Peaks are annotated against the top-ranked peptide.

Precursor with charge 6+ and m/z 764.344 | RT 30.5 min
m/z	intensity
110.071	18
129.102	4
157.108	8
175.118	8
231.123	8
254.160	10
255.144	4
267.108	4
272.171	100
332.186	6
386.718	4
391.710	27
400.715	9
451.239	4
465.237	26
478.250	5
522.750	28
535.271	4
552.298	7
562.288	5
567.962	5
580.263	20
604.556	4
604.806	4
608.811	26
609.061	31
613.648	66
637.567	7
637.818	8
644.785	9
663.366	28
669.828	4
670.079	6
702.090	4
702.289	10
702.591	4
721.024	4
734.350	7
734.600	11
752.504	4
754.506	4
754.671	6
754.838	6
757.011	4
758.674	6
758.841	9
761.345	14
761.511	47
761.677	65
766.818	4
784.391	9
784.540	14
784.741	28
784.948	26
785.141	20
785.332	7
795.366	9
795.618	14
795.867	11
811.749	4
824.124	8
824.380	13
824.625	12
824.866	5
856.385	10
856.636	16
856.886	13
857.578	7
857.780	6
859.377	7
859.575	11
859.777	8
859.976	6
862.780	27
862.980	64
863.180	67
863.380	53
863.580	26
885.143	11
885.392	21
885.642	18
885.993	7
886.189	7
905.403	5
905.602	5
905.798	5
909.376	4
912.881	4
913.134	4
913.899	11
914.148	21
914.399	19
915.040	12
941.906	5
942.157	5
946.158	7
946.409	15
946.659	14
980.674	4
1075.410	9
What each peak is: 175.118 y(1); 272.171 y(2); 567.962 y(14)^3; 613.648 y(15)^3; 254.160 b(2); 478.250 b(4); 535.271 b(5); 663.366 b(6); 332.186 b(6)^2; 400.715 b(7)^2; 465.237 b(8)^2; 522.750 b(9)^2; 580.263 b(10)^2; 644.785 b(11)^2; 766.818 b(13)^2; 1075.410 b(18)^2; 915.040 b(23)^3; 157.108 y(1)-H2O; 255.144 y(2)-NH3; 391.710 b(7)-H2O^2; 761.345 p-H2O^6; 761.511 p-NH3^6; 110.071 imm. H; 761.677 p-NH3^6 isotope
Candidates, best first: {"RPSHGKHEDDEDEDEEEDQPRPDHPPQRPSRPEQQEPR": "90%"}
Formula: C186H282N64O73
Theoretical neutral mass: 4580.0322 Da

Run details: Sample conditions: organism: Glycine max; material: soybean protein isolate; extract: alkaline extraction, acid precipitation, soluble at pH 7.2, ultrafiltration 3 kDa. Protein digestion was performed with trypsin. MS2 spectra: HCD, acquired on Orbitrap Exploris 480.